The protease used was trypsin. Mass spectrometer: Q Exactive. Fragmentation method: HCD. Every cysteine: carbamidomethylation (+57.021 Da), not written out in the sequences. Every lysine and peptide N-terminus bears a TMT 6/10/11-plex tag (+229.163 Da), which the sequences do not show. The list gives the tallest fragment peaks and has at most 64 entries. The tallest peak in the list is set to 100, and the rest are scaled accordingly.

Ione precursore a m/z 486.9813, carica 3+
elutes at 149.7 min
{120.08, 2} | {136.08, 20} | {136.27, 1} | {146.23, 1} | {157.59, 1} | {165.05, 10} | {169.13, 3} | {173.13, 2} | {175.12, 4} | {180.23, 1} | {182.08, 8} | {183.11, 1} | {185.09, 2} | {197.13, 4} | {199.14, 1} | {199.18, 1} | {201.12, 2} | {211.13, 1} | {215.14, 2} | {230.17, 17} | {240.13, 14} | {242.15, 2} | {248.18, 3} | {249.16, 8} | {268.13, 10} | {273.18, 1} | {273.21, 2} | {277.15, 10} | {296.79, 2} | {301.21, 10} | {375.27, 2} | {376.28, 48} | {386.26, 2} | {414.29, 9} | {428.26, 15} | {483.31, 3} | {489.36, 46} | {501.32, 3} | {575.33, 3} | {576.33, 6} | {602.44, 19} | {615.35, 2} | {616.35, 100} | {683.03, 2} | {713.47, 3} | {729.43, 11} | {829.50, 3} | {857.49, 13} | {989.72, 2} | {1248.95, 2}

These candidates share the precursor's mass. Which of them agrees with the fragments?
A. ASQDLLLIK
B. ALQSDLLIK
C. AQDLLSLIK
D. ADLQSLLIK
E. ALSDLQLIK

ALSDLQLIK (E). A count of matched b and y ions gives 5 for A, 6 for B, 5 for C, 5 for D and 9 for E.

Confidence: 0.99
Peak annotations: b4 (616.35); y1 (376.28); y2 (489.36); y3 (602.44); cleaved tag (230.17); b6 (857.49); b5 (729.43); b1 (301.21); b2 (414.29); b3-H2O (483.31); a6 (829.50); b3 (501.32); y4-NH3 (713.47); int. LQ (242.15); int. LS-CO (173.13); a1 (273.21); int. LS (201.12); int. LS-H2O (183.11)